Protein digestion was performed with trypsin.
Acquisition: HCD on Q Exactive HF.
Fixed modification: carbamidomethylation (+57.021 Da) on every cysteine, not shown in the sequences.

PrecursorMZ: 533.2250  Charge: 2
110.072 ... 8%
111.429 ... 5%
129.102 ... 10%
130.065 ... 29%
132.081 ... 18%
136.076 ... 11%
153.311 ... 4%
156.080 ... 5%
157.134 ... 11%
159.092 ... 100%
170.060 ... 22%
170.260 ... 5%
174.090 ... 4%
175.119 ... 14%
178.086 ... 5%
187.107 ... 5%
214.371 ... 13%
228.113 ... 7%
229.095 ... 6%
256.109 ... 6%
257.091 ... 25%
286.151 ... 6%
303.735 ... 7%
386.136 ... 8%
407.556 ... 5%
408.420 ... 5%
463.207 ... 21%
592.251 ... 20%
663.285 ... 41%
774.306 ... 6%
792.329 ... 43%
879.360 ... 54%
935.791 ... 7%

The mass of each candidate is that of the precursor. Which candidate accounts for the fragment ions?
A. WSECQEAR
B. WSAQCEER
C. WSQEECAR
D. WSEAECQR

Option: D; peptide: WSEAECQR. Counting the matched b and y ions gives 4 for A, 3 for B, 3 for C and 6 for D.

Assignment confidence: 99%
Assignments: 159.09 imm W | 879.36 y7 | 792.33 y6 | 663.29 y5 | 463.21 y3 | 592.25 y4 | 175.12 y1 | 256.11 b2-H2O | 286.15 y2-NH3